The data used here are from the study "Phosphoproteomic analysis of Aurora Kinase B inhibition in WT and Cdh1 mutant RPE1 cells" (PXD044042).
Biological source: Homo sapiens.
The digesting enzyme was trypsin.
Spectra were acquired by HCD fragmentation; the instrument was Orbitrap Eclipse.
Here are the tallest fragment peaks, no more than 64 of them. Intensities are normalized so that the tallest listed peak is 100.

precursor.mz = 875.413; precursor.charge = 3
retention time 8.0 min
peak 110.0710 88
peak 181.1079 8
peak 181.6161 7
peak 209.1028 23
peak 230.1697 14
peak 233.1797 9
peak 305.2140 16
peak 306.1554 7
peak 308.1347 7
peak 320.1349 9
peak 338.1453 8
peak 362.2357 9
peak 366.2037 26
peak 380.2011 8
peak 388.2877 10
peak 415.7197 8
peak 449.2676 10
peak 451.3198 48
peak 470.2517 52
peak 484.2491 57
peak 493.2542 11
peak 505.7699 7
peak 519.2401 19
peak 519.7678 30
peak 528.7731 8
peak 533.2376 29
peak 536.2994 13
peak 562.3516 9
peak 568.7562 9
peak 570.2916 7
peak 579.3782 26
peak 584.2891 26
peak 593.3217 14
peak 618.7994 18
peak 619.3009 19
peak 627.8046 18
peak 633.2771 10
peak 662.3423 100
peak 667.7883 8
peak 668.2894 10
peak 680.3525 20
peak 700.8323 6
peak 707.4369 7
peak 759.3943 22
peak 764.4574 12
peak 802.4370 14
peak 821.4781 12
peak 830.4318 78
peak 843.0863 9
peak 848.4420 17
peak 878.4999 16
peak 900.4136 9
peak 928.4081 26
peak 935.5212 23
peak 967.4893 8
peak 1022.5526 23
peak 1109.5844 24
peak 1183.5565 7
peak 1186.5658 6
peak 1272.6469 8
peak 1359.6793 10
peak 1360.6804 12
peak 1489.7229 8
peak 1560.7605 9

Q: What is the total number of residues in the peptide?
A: 21 amino acid residues.

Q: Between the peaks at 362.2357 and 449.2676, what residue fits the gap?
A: The match is serine (S): gap 87.0319, residue mass 87.0320.

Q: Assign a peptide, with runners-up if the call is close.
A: [TMTpro]-GSSGS[Phospho]PAHAESYSSGGGGQQK[TMTpro]
How sure: near certain

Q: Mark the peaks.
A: {"y1": 451.32, "y2": 579.38, "y3": 707.44, "y4": 764.46, "y5": 821.48, "y6": 878.50, "y7": 935.52, "y8": 1022.55, "y9": 1109.58, "y10": 1272.65, "y11": 1359.68, "b1": 362.24, "b2": 449.27, "b3": 536.30, "b4": 593.32, "b7": 928.41, "b8^2": 533.24, "b9^2": 568.76, "b10^2": 633.28, "y2-NH3": 562.35, "b5-H3PO4": 662.34, "b6-H3PO4": 759.39, "b7-H3PO4": 830.43, "b8-H3PO4": 967.49, "b8-H3PO4^2": 484.25, "b9-H3PO4^2": 519.77, "b10-H3PO4^2": 584.29, "b11-H3PO4^2": 627.80, "b11-H2O^2": 667.79, "a7": 900.41, "internal AH-CO": 181.11, "internal AH": 209.10, "internal PAH": 306.16, "internal HAE-H2O": 320.13, "internal HAE": 338.15, "immonium H": 110.07, "intact tag": 305.21, "b11-H2O^2 isotope": 668.29, "y11 isotope": 1360.68}

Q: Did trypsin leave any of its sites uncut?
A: None were missed.

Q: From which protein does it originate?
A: Fos-related antigen 2 (FOSL2, P15408), residues 15 to 35.

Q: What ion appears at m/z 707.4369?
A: m/z 707.4369 is identified as y3, representing the last 3 residues (QQK), charge 1+.